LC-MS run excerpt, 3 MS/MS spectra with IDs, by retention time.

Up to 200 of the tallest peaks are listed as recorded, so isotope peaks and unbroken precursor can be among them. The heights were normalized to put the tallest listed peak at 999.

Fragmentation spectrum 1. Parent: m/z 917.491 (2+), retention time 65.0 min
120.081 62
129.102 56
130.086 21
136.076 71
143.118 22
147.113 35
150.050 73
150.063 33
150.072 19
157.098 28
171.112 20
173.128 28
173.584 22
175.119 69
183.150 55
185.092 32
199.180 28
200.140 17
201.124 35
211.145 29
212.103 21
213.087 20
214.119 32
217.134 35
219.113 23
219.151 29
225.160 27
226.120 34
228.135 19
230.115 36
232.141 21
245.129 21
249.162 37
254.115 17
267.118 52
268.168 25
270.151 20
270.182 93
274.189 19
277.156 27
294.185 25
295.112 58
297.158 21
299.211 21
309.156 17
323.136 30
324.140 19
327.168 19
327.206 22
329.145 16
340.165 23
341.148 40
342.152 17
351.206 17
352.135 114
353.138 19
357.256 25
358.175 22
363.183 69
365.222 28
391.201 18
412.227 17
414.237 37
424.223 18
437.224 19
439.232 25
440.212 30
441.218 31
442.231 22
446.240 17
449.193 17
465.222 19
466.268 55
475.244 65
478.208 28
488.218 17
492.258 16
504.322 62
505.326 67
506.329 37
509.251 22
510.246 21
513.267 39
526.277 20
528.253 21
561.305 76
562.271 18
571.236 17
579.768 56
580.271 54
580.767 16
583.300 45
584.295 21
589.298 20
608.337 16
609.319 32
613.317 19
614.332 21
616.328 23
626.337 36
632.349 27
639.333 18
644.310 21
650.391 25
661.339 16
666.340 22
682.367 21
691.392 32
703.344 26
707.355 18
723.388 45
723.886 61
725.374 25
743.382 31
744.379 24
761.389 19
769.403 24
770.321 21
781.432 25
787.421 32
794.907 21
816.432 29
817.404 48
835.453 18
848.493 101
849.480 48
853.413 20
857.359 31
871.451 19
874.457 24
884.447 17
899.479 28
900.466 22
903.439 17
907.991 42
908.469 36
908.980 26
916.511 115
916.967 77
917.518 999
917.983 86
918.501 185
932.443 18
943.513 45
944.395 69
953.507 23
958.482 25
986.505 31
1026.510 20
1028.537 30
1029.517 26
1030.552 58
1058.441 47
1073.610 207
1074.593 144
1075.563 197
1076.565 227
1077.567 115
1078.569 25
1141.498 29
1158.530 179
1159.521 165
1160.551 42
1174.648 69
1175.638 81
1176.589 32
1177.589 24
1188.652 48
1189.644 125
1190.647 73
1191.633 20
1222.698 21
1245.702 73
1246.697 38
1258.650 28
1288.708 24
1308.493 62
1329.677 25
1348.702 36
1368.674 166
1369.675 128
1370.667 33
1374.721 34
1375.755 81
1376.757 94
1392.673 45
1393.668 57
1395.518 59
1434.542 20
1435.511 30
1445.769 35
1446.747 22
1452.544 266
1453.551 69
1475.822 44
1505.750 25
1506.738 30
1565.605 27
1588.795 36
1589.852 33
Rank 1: FPSSGLATPQPTALTFAK, 90%
Chemical formula: C85H132N20O25; Theoretical neutral mass: 1832.9672 Da; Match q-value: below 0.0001; Organism: Mus musculus
Marked peaks: 147.113 y1 | 365.222 y3 | 466.268 y4 | 650.391 y6 | 848.493 y8 | 1073.610 y10 | 1174.648 y11 | 1245.702 y12 | 1589.852 y16 | 245.129 b2 | 589.298 b6 | 761.389 b8 | 986.505 b10 | 129.102 y1-18 | 130.086 y1-17 | 200.140 y2-18 | 201.124 y2-17 | 614.332 y12-18^2+ | 835.453 y17-17^2+ | 743.382 b8-18 | 217.134 a2 | 561.305 a6 | 908.469 prec-18^2+ | 120.081 immonium F | 744.379 b8-18 iso1 | 1246.697 y12 iso1
Probably co-isolated: VGLIGSC[+45.9877]TNSSYEDMGR (2+, m/z 917.89): 157.098 b2 | 175.119 y1 | 232.141 y2 | 270.182 b3 | 363.183 y3 | 478.208 y4 | 770.321 y6 | 1565.605 y14

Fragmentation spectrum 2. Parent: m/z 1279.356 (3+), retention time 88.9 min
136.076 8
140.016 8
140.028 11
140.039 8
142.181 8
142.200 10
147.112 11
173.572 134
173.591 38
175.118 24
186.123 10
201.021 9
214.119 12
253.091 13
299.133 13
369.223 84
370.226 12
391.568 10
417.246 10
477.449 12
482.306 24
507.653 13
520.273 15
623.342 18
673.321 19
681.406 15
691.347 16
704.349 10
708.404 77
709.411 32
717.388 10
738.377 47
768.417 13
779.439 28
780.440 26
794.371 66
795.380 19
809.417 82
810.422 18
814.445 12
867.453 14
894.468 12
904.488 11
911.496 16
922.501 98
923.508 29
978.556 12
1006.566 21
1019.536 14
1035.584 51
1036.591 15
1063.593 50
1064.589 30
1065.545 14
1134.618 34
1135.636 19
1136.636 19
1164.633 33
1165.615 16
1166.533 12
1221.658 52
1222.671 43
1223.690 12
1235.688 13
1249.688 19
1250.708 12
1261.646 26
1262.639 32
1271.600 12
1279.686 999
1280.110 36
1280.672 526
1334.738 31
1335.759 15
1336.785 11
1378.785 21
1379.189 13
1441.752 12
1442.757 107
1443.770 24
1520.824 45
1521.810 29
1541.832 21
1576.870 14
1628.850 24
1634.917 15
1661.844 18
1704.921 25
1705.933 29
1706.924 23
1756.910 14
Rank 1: KPGILGDSPLGTLQAGAQPSNSLLGELSAGGGLAPELPPR, 90%
Chemical formula: C168H279N47O55; Theoretical neutral mass: 3835.0480 Da; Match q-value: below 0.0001
Marked peaks: 175.118 y1 | 369.223 y3 | 482.306 y4 | 708.404 y6 | 779.439 y7 | 1006.566 y10 | 1063.593 y11 | 1134.618 y12 | 1221.658 y13 | 1334.738 y14 | 1520.824 y16 | 768.417 b8 | 978.556 b10 | 1035.584 b11 | 1136.636 b12 | 1576.870 b17 | 1704.921 b18 | 299.133 internal-PSN | 370.226 y3 iso1 | 709.411 y6 iso1 | 780.440 y7 iso1 | 1036.591 b11 iso1 | 1064.589 y11 iso1 | 1222.671 y13 iso1 | 1705.933 b18 iso1 | 1706.924 b18 iso2

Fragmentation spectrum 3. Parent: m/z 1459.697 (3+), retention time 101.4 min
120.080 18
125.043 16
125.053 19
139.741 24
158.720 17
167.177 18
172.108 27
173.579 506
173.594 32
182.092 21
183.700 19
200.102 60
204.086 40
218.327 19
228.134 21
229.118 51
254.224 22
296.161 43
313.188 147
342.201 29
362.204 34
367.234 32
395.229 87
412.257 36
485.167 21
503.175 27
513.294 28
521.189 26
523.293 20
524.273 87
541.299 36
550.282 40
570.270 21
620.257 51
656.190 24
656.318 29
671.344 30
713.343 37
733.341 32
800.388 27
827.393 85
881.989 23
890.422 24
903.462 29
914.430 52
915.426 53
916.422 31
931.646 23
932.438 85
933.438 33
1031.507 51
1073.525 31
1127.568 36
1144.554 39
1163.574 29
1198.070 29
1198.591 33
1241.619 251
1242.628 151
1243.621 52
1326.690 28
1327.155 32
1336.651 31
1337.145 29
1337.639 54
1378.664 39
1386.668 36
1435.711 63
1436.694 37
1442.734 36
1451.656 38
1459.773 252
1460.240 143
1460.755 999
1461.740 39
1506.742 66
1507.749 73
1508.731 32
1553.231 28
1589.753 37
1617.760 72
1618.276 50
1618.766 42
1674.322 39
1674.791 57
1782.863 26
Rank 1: QALVEFEDVLGAC[+45.9877]NAVNYAADNQIYIAGHPAFVNYSTSQK, 99%
Chemical formula: C194H290N50O62S2; Theoretical neutral mass: 4376.0518 Da; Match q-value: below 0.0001; Organism: Mus musculus
Marked peaks: 362.204 y3 | 550.282 y5 | 713.343 y6 | 827.393 y7 | 1073.525 y9 | 1144.554 y10 | 1241.619 y11 | 1378.664 y12 | 1435.711 y13 | 1506.742 y14 | 1782.863 y16 | 1198.070 y22^2+ | 1336.651 y24^2+ | 1553.231 y28^2+ | 200.102 b2 | 313.188 b3 | 412.257 b4 | 541.299 b5 | 932.438 b8 | 1031.507 b9 | 182.092 b2-18 | 296.161 b3-17 | 395.229 b4-17 | 523.293 b5-18 | 524.273 b5-17 | 671.344 b6-17 | 800.388 b7-17 | 914.430 b8-18 | 915.426 b8-17 | 1127.568 b10-17 | 172.108 a2 | 229.118 internal-VE | 342.201 internal-LVE | 521.189 internal-EFED | 120.080 immonium F | 916.422 b8-17 iso1 | 933.438 b8 iso1 | 1242.628 y11 iso1 | 1243.621 y11 iso2 | 1337.145 y24^2+ iso1 | 1337.639 y24^2+ iso2 | 1507.749 y14 iso1

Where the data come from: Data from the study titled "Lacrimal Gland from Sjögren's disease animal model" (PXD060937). The sample was sourced from Mus musculus. The digesting enzyme was trypsin. Spectra from Orbitrap Fusion ETD, fragmentation method HCD.